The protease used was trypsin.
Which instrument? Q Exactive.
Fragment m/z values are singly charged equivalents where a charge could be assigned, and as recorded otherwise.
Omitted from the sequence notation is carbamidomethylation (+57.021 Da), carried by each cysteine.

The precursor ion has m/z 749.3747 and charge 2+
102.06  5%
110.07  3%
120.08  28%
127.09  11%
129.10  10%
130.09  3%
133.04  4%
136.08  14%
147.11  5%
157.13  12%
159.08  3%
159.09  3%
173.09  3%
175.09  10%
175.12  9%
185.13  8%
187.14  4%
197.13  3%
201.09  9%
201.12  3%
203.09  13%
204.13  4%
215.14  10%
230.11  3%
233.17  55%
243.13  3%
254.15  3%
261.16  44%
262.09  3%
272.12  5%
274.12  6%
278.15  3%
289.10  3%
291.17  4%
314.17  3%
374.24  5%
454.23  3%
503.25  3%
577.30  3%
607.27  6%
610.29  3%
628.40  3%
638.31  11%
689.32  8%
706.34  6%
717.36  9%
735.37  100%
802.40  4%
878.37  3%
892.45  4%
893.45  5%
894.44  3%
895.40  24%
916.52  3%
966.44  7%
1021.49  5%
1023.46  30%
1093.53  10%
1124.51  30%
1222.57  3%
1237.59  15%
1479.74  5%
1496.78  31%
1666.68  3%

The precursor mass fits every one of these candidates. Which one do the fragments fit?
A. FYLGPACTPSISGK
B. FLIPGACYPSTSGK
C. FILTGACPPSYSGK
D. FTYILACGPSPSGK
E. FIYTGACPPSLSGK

C (FILTGACPPSYSGK). For the b and y ions, the match counts are 3 for A, 7 for B, 13 for C, 3 for D and 5 for E.

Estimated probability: 99%
Ion assignments: 120.08 is imm F, 129.10 is y1-H2O, 130.09 is y1-NH3, 133.04 is imm C(cam), 136.08 is imm Y, 147.11 is y1, 159.08 is internal TG, 187.14 is internal LT-CO, 197.13 is internal LT-H2O, 204.13 is y2, 215.14 is internal LT, 230.11 is internal TGA, 233.17 is a2, 261.16 is b2, 289.10 is internal GAC, 291.17 is y3, 374.24 is b3, 454.23 is y4, 610.29 is y12-H2O(2+), 638.31 is y6, 717.36 is y7-H2O, 735.37 is y7, 878.37 is y8-NH3, 895.40 is y8, 966.44 is y9, 1023.46 is y10, 1124.51 is y11, 1237.59 is y12